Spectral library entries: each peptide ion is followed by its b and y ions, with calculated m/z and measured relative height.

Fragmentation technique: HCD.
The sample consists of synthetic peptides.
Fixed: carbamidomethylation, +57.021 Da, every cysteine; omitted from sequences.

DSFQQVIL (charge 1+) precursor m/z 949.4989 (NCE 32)
Peak: 203.066 / 7 b2; Peak: 350.135 / 29 b3; Peak: 478.193 / 81 b4; Peak: 606.252 / 100 b5; Peak: 705.320 / 56 b6

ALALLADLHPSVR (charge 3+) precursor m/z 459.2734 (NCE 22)
Peak: 185.128 / 25 b2; Peak: 256.166 / 11 b3; Peak: 354.711 / 3 y6^2; Peak: 369.250 / 5 b4; Peak: 412.225 / 3 y7^2
Peak: 447.743 / 19 y8^2; Peak: 458.272 / 10 y4; Peak: 482.334 / 1 b5; Peak: 504.285 / 39 y9^2; Peak: 560.827 / 29 y10^2
Peak: 595.331 / 4 y5; Peak: 596.346 / 100 y11^2; Peak: 652.888 / 2 y12^2; Peak: 708.415 / 2 y6; Peak: 823.442 / 3 y7
Peak: 894.479 / 3 y8; Peak: 1007.563 / 1 y9

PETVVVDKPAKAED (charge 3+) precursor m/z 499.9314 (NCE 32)
Peak: 134.045 / 26 y1; Peak: 227.103 / 35 b2; Peak: 263.087 / 3 y2; Peak: 315.658 / 32 y6^2; Peak: 328.150 / 29 b3
Peak: 334.124 / 3 y3; Peak: 379.706 / 100 y7^2; Peak: 427.219 / 42 b4; Peak: 437.219 / 3 y8^2; Peak: 462.219 / 15 y4
Peak: 486.753 / 5 y9^2; Peak: 526.287 / 45 b5; Peak: 533.257 / 14 y5; Peak: 536.288 / 19 y10^2; Peak: 585.822 / 8 y11^2
Peak: 630.309 / 90 y6; Peak: 636.346 / 20 y12^2; Peak: 682.875 / 4 b13^2; Peak: 700.867 / 13 y13^2; Peak: 740.383 / 16 b7
Peak: 758.404 / 97 y7; Peak: 873.431 / 19 y8; Peak: 972.500 / 17 y9; Peak: 1071.568 / 12 y10

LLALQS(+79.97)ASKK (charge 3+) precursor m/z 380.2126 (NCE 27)
Peak: 147.113 / 100 y1; Peak: 227.175 / 92 b2; Peak: 275.208 / 27 y2; Peak: 298.213 / 19 b3; Peak: 362.240 / 26 y3
Peak: 421.213 / 49 y7^2; Peak: 433.277 / 36 y4; Peak: 456.731 / 98 y8^2; Peak: 513.273 / 29 y9^2; Peak: 600.275 / 35 y5
Peak: 728.334 / 14 y6; Peak: 841.418 / 23 y7

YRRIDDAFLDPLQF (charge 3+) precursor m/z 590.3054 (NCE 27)
Peak: 166.086 / 17 y1; Peak: 294.145 / 9 y2; Peak: 352.696 / 1 b5^2; Peak: 410.209 / 3 b6^2; Peak: 519.262 / 3 b8^2
Peak: 575.804 / 7 b9^2; Peak: 633.317 / 100 b10^2; Peak: 681.844 / 37 b11^2; Peak: 704.384 / 2 b5; Peak: 738.386 / 52 b12^2
Peak: 802.415 / 20 b13^2; Peak: 803.423 / 6 y13^2; Peak: 819.411 / 1 b6

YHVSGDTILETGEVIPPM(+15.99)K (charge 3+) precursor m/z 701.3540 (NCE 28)
Peak: 147.113 / 3 y1; Peak: 301.130 / 6 b2; Peak: 391.201 / 5 y3; Peak: 400.198 / 3 b3; Peak: 437.209 / 3 b8^2
Peak: 488.254 / 100 y4; Peak: 493.751 / 6 b9^2; Peak: 494.263 / 3 y9^2; Peak: 558.272 / 5 b10^2; Peak: 558.784 / 4 y10^2
Peak: 601.338 / 18 y5; Peak: 608.796 / 5 b11^2; Peak: 637.307 / 3 b12^2; Peak: 659.278 / 2 b6; Peak: 700.406 / 8 y6
Peak: 751.362 / 6 b14^2; Peak: 760.326 / 14 b7; Peak: 829.449 / 7 y7; Peak: 873.410 / 31 b8; Peak: 886.470 / 18 y8
Peak: 986.494 / 14 b9; Peak: 987.518 / 17 y9; Peak: 1115.537 / 13 b10; Peak: 1116.561 / 12 y10; Peak: 1216.584 / 2 b11
Peak: 1229.645 / 3 y11; Peak: 1402.649 / 6 b13; Peak: 1501.717 / 3 b14

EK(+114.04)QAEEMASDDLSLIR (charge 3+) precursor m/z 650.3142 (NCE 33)
Peak: 175.119 / 19 y1; Peak: 288.203 / 10 y2; Peak: 372.188 / 7 b2; Peak: 401.287 / 12 y3; Peak: 415.188 / 4 b6^2
Peak: 488.319 / 53 y4; Peak: 500.246 / 5 b3; Peak: 571.283 / 4 b4; Peak: 601.403 / 42 y5; Peak: 700.326 / 9 b5
Peak: 716.430 / 44 y6; Peak: 829.369 / 38 b6; Peak: 831.457 / 62 y7; Peak: 918.489 / 100 y8; Peak: 960.409 / 14 b7
Peak: 989.526 / 54 y9; Peak: 1031.446 / 4 b8; Peak: 1120.567 / 13 y10

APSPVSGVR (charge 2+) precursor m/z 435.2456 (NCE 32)
Peak: 169.097 / 27 b2; Peak: 175.119 / 20 y1; Peak: 256.129 / 9 b3; Peak: 274.187 / 1 y2; Peak: 307.685 / 40 y6^2
Peak: 331.209 / 5 y3; Peak: 351.201 / 6 y7^2; Peak: 399.727 / 9 y8^2; Peak: 418.241 / 40 y4; Peak: 517.309 / 23 y5
Peak: 614.362 / 100 y6; Peak: 701.394 / 83 y7; Peak: 798.447 / 8 y8

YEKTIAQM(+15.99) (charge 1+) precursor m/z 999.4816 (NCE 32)
Peak: 166.053 / 20 y1; Peak: 293.113 / 25 b2; Peak: 365.149 / 41 y3; Peak: 421.208 / 41 b3; Peak: 478.233 / 26 y4
Peak: 522.256 / 100 b4; Peak: 635.340 / 46 b5; Peak: 706.377 / 59 b6; Peak: 834.436 / 34 b7

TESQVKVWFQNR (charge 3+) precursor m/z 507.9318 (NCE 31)
Peak: 175.119 / 8 y1; Peak: 231.098 / 44 b2; Peak: 282.648 / 2 y4^2; Peak: 289.162 / 5 y2; Peak: 318.130 / 3 b3
Peak: 375.688 / 2 y5^2; Peak: 417.220 / 22 y3; Peak: 446.188 / 1 b4; Peak: 479.753 / 2 b8^2; Peak: 489.269 / 18 y7^2
Peak: 538.804 / 15 y8^2; Peak: 545.257 / 3 b5; Peak: 564.289 / 41 y4; Peak: 602.833 / 4 y9^2; Peak: 646.349 / 100 y10^2
Peak: 673.352 / 1 b6; Peak: 710.870 / 13 y11^2; Peak: 750.368 / 61 y5; Peak: 772.420 / 5 b7; Peak: 849.437 / 43 y6
Peak: 977.532 / 22 y7; Peak: 1076.600 / 9 y8